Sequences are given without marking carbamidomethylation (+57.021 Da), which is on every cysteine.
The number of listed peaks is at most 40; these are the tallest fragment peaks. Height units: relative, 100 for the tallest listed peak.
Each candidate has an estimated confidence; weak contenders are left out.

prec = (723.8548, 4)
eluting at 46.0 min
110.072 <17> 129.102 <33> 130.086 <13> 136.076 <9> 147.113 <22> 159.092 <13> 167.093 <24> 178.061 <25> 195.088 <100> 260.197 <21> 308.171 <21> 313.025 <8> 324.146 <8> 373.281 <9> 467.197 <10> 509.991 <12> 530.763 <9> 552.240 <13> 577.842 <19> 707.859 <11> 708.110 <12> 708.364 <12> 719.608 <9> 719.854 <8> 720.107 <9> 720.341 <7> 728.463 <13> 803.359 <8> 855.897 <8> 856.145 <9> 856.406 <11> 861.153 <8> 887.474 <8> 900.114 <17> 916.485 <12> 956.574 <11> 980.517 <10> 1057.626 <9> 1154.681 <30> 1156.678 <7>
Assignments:
y1 +K	147.113
y2 +I	260.197
y3 +L	373.281
y6 +NQI	728.463
y8 +EV	956.574
y9 +T	1057.626
y10 +P	1154.681
y10(2+)	577.842
b2 +GH	195.088
b3 +I	308.171
b5 +ED	552.240
y1-18	129.102
y1-17	130.086
a2	167.093
int HW	324.146
Imm-H	110.072
Imm-W	159.092
Candidate sequences:
* GHIEDCGHWTQMDK(carb)PTEVNQILIK	fairly confident, 85%
* something unlisted	doubtful, 15%
Monoisotopic mass: 2891.3694 Da; Backbone bonds with an ion: 10 of 23; Source protein: Bifunctional epoxide hydrolase 2 (EPHX2, P34913); Residues: 517-540; Observed mass: 2891.390 Da

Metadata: The sample analysed here came from Homo sapiens. Proteolysis: trypsin. The technique used to fragment the peptides was HCD.